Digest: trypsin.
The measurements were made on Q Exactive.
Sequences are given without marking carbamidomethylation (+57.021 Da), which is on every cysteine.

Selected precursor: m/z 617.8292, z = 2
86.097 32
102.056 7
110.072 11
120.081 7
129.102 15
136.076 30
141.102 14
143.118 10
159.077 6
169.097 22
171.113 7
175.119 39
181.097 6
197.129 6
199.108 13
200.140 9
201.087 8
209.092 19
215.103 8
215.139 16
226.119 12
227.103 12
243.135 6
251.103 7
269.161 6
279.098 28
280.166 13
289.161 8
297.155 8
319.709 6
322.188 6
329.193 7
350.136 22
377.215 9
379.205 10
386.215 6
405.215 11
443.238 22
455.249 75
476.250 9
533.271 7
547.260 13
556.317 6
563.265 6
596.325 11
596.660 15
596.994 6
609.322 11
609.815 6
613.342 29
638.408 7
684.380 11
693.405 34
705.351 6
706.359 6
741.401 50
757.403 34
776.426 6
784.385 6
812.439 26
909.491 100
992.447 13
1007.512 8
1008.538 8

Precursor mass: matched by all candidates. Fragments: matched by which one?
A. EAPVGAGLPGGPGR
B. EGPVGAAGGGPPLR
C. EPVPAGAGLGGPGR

Which one? C, EPVPAGAGLGGPGR.

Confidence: almost certain, 99%
Annotated peaks: 175.119 = y1 | 329.193 = y3 | 386.215 = y4 | 443.238 = y5 | 556.317 = y6 | 613.342 = y7 | 684.380 = y8 | 741.401 = y9 | 812.439 = y10 | 909.491 = y11 | 455.249 = y11 2+ | 227.103 = b2 | 209.092 = b2-H2O | 405.215 = b4-H2O | 476.250 = b5-H2O | 533.271 = b6-H2O | 102.056 = a1 | 199.108 = a2 | 609.322 = parent-NH3 2+ | 141.102 = int. PA-CO | 143.118 = int. GL-CO | 169.097 = int. PA | 171.113 = int. GL | 197.129 = int. PV | 226.119 = int. PAG | 297.155 = int. PAGA | 86.097 = imm(L/I)